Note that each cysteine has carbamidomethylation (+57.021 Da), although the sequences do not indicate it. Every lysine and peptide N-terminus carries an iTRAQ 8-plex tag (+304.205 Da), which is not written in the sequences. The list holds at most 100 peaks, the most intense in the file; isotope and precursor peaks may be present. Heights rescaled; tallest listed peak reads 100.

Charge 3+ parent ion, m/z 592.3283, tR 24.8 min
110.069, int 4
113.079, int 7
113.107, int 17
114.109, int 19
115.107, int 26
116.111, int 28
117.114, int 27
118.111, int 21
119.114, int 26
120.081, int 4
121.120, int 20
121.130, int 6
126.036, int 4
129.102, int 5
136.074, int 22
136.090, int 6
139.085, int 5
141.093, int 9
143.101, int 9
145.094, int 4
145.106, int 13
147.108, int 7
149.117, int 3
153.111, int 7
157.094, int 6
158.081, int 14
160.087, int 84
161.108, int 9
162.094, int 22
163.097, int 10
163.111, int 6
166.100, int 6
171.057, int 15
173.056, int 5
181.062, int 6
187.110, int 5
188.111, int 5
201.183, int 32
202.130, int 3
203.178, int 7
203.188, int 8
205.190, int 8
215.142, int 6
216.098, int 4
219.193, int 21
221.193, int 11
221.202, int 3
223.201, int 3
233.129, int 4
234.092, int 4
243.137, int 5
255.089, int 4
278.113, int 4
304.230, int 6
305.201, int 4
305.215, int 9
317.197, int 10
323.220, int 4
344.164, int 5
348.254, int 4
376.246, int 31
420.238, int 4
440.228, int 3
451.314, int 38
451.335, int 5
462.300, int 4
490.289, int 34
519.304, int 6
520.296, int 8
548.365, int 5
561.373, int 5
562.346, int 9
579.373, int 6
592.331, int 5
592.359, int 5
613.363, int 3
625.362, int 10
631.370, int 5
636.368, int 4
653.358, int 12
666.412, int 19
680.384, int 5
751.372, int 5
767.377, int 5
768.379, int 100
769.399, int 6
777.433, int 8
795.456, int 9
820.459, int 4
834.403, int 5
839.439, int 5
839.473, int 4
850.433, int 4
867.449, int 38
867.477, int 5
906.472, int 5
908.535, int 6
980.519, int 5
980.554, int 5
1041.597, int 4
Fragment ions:
* 113.107 = tag reporter
* 114.109 = tag reporter
* 115.107 = tag reporter
* 116.111 = tag reporter
* 117.114 = tag reporter
* 118.111 = tag reporter
* 119.114 = tag reporter
* 121.120 = tag reporter
* 136.074 = imm. Y
* 348.254 = a1
* 376.246 = b1
* 451.314 = y1
* 462.300 = a2
* 490.289 = b2
* 562.346 = y2-NH3
* 579.373 = y2
* 592.331 = parent+++
* 625.362 = a3
* 653.358 = b3
* 666.412 = y3
* 768.379 = b4
* 777.433 = y4-H2O
* 795.456 = y4
* 850.433 = b5-NH3
* 867.449 = b5
* 908.535 = y5
* 980.519 = b6
Likeliest peptide: ANYDVLESQK, probability 99%
Modifications: only the fixed ones
Formula: C64[13C]14H127N19[15N]2O25
Precursor error: -5.2 ppm
Backbone bonds with an ion: 9 of 9
Species: Mus musculus
Neutral mass: 1773.963 Da
Order not shown by the fragments: none

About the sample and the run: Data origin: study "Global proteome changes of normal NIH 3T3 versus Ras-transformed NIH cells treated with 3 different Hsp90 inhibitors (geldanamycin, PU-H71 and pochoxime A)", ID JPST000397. Organism(s): Mus musculus. Sample details: material: cultured fibroblast cells; time: 24 h treatment; medium: DMEM with 10% fetal bovine serum; mixed in run: normal NIH-3T3 and Ras-transformed NIH-3T3 cells treated with vehicle (DMSO), geldanamycin, PU-H71 or pochoxime A. Protein digestion was performed with trypsin. MS/MS acquired on TripleTOF 5600.